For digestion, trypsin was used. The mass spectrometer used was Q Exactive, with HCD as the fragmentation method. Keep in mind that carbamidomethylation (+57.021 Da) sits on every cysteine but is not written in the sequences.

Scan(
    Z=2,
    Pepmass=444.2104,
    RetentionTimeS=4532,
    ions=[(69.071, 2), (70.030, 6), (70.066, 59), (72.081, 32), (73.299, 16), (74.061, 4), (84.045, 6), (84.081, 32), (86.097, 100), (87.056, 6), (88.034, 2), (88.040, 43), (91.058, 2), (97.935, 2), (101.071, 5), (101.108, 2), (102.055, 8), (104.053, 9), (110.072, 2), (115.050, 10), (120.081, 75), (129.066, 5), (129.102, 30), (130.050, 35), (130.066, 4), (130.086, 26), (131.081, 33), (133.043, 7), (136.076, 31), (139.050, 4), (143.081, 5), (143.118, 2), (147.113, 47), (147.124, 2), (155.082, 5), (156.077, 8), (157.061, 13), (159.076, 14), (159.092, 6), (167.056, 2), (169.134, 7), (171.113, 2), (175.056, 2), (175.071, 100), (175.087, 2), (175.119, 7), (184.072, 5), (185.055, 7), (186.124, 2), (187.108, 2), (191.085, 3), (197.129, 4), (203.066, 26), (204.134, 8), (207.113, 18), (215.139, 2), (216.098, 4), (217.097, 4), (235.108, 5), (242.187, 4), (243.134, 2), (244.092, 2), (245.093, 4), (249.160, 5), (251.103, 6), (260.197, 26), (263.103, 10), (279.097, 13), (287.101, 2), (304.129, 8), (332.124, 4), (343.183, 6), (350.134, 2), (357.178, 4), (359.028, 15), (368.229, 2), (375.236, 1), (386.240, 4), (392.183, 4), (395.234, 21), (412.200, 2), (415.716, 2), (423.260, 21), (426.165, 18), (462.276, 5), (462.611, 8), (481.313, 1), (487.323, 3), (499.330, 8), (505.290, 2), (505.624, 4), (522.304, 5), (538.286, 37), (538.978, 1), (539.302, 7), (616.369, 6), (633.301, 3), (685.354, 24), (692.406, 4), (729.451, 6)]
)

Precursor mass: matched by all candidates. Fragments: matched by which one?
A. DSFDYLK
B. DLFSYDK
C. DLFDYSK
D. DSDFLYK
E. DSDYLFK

A. Per candidate, the matched b and y ions number 8 for A, 1 for B, 1 for C, 5 for D and 4 for E.

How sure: 99%
Explained peaks: 84.081: imm K-NH3, 86.097: imm L/I, 88.040: a1, 101.108: imm K, 120.081: imm F, 129.102: y1-H2O, 130.086: y1-NH3, 136.076: imm Y, 147.113: y1, 175.071: a2, 185.055: b2-H2O, 203.066: b2, 207.113: internal SF-CO, 217.097: internal SF-H2O, 235.108: internal SF, 242.187: y2-H2O, 251.103: internal DY-CO, 260.197: y2, 263.103: internal FD, 279.097: internal DY, 332.124: b3-H2O, 343.183: y5(2+), 350.134: b3, 392.183: internal DYL, 423.260: y3, 426.165: internal FDY, 538.286: y4, 685.354: y5